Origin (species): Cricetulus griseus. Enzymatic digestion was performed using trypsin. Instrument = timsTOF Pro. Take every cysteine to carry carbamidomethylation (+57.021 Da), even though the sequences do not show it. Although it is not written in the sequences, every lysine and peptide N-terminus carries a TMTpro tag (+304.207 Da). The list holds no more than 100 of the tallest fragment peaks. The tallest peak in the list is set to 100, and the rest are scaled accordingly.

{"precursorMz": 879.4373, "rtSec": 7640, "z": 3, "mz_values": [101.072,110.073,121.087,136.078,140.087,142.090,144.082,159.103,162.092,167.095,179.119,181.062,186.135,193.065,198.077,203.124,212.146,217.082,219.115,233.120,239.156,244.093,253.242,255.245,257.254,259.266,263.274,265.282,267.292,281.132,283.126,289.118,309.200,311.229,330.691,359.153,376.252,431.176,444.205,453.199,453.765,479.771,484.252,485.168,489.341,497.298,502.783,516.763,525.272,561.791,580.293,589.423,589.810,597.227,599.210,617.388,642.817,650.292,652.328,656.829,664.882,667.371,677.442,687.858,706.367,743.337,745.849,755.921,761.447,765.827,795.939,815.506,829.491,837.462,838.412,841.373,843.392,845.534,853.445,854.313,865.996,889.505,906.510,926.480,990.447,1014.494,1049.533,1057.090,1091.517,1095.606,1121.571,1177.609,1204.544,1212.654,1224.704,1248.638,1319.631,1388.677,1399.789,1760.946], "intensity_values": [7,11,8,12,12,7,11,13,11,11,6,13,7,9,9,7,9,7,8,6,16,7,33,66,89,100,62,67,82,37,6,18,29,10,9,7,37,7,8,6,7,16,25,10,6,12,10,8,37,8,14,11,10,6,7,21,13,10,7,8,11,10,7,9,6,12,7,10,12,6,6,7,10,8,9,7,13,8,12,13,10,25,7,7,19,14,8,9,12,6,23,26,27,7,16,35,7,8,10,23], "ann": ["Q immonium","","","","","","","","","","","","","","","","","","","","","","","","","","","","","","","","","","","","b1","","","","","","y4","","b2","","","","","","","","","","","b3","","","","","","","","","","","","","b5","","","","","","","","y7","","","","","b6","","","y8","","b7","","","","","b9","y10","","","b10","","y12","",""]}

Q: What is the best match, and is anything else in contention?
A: ALQSGQCAGAALDVFTEEPPRD
Estimated confidence: 0.99

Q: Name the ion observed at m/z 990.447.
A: The peak at m/z 990.447 is the ion y8, which here means the last 8 residues (FTEEPPRD), charge 1+.